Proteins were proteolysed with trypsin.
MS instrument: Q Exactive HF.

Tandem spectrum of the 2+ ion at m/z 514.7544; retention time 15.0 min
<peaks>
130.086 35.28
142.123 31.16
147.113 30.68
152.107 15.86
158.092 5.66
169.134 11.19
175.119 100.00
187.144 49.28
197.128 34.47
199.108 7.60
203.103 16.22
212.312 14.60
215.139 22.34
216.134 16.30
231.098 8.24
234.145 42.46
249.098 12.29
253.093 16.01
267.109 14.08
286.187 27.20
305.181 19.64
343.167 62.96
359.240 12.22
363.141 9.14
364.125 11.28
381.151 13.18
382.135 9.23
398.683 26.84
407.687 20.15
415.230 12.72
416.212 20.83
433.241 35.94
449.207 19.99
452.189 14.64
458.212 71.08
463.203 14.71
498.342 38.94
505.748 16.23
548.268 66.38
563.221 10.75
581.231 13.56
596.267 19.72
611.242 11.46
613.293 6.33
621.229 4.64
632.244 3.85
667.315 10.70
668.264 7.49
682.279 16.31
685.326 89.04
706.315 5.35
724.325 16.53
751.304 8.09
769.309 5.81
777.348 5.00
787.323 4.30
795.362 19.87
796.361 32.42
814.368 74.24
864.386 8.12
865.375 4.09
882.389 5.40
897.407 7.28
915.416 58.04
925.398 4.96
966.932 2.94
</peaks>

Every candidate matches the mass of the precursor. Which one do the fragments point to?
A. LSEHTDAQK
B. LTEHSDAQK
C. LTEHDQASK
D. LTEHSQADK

Final answer: C, LTEHDQASK.

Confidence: high, 99%
Ions assigned: 147.113: y1; 234.145: y2; 305.181: y3; 433.241: y4; 548.268: y5; 685.326: y6; 343.167: y6^2+; 814.368: y7; 407.687: y7^2+; 915.416: y8; 458.212: y8^2+; 215.139: b2; 596.267: b5; 724.325: b6; 795.362: b7; 882.389: b8; 130.086: y1-NH3; 216.134: y2-H2O; 415.230: y4-H2O; 416.212: y4-NH3; 667.315: y6-H2O; 796.361: y7-H2O; 398.683: y7-H2O^2+; 897.407: y8-H2O; 449.207: y8-H2O^2+; 197.128: b2-H2O; 706.315: b6-H2O; 777.348: b7-H2O; 864.386: b8-H2O; 865.375: b8-NH3; 187.144: a2; 505.748: parent-H2O^2+; 203.103: internal-TE-CO; 231.098: internal-TE; 249.098: internal-EH-H2O; 253.093: internal-HD; 267.109: internal-EH; 364.125: internal-EHD-H2O; 381.151: internal-HDQ; 382.135: internal-EHD; 452.189: internal-HDQA